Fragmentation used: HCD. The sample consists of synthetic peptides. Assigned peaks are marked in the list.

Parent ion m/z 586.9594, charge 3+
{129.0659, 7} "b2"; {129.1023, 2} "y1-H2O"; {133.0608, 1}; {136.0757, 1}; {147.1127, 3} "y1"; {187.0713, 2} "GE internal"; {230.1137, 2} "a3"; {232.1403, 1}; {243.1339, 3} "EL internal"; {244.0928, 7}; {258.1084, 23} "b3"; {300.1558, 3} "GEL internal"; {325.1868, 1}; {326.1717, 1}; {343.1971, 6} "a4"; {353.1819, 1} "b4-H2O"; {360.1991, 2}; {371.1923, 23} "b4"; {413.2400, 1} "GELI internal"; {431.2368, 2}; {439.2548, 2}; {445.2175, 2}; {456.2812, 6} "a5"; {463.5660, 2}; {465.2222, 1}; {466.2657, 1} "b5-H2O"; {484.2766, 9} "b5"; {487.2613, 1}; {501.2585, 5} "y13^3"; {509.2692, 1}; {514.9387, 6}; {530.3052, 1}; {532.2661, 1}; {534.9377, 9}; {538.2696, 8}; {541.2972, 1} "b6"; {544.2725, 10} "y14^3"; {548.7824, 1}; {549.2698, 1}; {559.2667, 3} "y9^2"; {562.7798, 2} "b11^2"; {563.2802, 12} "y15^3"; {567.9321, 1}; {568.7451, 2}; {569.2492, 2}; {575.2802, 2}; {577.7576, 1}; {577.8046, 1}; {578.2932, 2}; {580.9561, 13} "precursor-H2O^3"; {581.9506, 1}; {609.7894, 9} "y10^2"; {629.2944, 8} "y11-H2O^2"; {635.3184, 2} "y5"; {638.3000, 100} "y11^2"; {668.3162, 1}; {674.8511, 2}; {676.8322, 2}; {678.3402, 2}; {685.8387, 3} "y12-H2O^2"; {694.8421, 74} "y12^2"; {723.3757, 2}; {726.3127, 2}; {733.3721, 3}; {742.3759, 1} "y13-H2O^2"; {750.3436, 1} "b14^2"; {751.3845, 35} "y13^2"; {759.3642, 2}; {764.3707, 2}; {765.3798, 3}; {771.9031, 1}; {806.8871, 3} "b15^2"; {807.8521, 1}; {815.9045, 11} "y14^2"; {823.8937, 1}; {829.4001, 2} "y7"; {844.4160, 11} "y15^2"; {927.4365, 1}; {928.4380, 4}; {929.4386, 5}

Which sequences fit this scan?
AGELIGTC[Carbamidomethyl]KGHQC[Carbamidomethyl]SLK
Confidence: 99%
Other contenders: nothing close